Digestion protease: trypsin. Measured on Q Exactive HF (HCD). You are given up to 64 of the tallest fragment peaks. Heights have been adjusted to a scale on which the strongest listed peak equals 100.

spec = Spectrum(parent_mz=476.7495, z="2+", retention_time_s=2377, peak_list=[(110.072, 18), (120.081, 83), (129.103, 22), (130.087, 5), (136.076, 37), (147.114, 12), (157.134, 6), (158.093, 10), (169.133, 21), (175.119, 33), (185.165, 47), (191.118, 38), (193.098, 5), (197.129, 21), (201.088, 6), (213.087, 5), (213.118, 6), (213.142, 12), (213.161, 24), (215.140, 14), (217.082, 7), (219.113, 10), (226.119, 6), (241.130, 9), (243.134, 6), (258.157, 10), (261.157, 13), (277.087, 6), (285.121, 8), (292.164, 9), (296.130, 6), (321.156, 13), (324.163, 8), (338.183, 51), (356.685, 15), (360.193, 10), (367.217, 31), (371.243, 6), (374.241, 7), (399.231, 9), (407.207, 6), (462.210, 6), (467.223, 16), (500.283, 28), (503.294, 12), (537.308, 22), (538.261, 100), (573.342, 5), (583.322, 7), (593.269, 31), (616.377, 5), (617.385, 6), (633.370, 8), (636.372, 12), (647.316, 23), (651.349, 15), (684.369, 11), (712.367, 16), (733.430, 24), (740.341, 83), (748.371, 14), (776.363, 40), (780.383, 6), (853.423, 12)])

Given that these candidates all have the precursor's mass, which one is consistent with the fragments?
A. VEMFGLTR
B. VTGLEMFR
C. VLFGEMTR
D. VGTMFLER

Option C. Ion types: b and y; matched: 2 for A, 2 for B, 6 for C and 2 for D.

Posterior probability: 95%
Peak identities: 120.08 -> imm. F | 158.09 -> y(1)-NH3 | 175.12 -> y(1) | 185.17 -> a(2) | 213.16 -> b(2) | 258.16 -> y(2)-H2O | 407.21 -> y(3) | 593.27 -> y(5) | 740.34 -> y(6) | 853.42 -> y(7)
Apparently also in the isolation window: TRLEM(+15.99)EIAEYR/3 at m/z 476.24, with 338.18 -> y(2) | 371.24 -> b(3) | 467.22 -> y(3) | 500.28 -> b(4) | 538.26 -> y(4) | 647.32 -> b(5) | 651.35 -> y(5) | 776.36 -> b(6) | 780.38 -> y(6)